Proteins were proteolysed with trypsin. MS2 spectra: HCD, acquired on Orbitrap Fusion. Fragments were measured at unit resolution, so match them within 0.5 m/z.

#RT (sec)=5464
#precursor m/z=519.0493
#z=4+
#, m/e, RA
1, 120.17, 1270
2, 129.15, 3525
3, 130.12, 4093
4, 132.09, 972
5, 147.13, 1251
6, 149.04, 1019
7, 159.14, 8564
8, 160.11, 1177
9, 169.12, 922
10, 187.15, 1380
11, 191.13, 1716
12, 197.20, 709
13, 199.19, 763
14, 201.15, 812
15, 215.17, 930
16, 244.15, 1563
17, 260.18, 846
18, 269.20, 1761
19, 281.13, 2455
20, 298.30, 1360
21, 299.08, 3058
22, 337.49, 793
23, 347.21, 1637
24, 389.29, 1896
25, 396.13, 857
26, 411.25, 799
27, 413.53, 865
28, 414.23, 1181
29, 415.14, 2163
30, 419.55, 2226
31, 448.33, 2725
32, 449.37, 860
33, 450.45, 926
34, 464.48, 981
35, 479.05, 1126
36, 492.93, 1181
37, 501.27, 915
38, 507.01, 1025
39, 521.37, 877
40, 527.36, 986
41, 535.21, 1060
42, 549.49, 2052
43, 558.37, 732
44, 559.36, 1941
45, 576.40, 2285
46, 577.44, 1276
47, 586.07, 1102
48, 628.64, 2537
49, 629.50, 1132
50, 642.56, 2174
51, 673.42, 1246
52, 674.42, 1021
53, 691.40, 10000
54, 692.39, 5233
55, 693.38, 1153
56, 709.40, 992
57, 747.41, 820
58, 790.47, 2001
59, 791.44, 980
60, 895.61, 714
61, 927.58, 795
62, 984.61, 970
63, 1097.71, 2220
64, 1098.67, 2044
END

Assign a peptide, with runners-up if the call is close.
* KFIKPAELLGWVDQTSLK	almost certain, 99%

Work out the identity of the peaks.
imm F at 120.17; y1-H2O+ at 129.15; y1+ at 147.13; imm W at 159.14; y2+ at 260.18; y3+ at 347.21; b3+ at 389.29; y4+ at 448.33; y4+ isotope at 449.37; b8++ at 464.48; b10++ at 549.49; y5-H2O+ at 558.37; y5-NH3+ at 559.36; y5+ at 576.40; b11++ at 642.56; y6-H2O+ at 673.42; y6+ at 691.40; y6+ isotope at 692.39; y7+ at 790.47; y7+ isotope at 791.44; b8+ at 927.58; b10+ at 1097.71

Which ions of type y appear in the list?
y1, y2, y3, y4, y5, y6 and y7.

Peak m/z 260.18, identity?
Ion y2+ is the peak at m/z 260.18: the last 2 residues (LK), charge 1+.